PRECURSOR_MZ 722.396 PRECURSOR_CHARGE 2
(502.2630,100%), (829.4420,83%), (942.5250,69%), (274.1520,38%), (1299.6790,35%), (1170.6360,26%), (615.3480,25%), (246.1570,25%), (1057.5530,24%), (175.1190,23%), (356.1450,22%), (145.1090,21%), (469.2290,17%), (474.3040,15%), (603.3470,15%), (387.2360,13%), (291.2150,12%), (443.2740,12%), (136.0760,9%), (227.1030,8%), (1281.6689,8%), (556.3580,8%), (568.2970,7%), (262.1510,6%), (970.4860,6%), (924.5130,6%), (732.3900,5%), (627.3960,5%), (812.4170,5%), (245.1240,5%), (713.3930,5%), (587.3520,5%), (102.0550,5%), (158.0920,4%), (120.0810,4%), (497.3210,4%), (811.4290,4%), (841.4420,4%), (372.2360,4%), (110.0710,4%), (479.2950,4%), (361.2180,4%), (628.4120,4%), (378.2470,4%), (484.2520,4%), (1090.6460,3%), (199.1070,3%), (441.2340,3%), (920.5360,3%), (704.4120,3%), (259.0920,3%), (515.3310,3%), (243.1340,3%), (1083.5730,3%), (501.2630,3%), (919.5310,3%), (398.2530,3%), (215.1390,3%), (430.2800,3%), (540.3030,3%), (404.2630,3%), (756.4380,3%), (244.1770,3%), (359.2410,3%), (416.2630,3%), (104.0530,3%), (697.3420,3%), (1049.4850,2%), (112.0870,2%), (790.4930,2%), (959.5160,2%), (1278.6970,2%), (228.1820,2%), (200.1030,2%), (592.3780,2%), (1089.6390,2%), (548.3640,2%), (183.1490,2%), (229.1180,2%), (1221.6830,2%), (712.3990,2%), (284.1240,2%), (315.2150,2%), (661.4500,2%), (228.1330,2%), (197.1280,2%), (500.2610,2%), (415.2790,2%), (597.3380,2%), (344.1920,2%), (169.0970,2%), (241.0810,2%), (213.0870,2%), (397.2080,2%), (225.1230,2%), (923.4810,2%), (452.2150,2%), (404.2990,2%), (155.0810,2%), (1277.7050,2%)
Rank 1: (+144.10)-ELDLPEELVSR
Assignment confidence: 99%
Molecular formula: C60[13C]3H106N15[15N]O22
Calculated mass: 1442.7739 Da
Matched intensity: 75%
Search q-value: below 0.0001
From protein: GMP synthase [glutamine-hydrolyzing] (Gmps, Q3THK7)
Location: 425-435
Residues whose order the peaks leave open: none
Marked peaks: b3 at 502.2630 | y7 at 829.4420 | y8 at 942.5250 | b1 at 274.1520 | y10 at 1170.6360 | b4 at 615.3480 | a1 at 246.1570 | y9 at 1057.5530 | y1 at 175.1190 | int(PEE) at 356.1450 | whole tag at 145.1090 | int(LPEE) at 469.2290 | y4 at 474.3040 | y5 at 603.3470 | b2 at 387.2360 | int(PE) at 227.1030 | int(PEELV) at 568.2970 | y2 at 262.1510 | b7 at 970.4860 | y8-H2O at 924.5130 | y6 at 732.3900 | y7-NH3 at 812.4170 | y2-NH3 at 245.1240 | prec-H2O^2 at 713.3930 | a4 at 587.3520 | immonium E at 102.0550 | y1-NH3 at 158.0920 | y7-H2O at 811.4290 | b6 at 841.4420 | y3 at 361.2180 | b3-H2O at 484.2520 | int(PE-CO) at 199.1070 | int(EE) at 259.0920 | int(EL) at 243.1340 | b8 at 1083.5730 | int(EL-CO) at 215.1390 | a2 at 359.2410 | immonium R-NH3 at 112.0870 | int(LD) at 229.1180 | b5 at 712.3990 | b4-H2O at 597.3380 | y3-NH3 at 344.1920 | int(EE-H2O) at 241.0810 | int(EL-H2O) at 225.1230

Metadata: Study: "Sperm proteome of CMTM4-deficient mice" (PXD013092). The material is from Mus musculus. Sample conditions: material: sperm; itraq mix: Cmtm4 knockout and wild type. Protease used: trypsin. What were the spectra measured on? Q Exactive.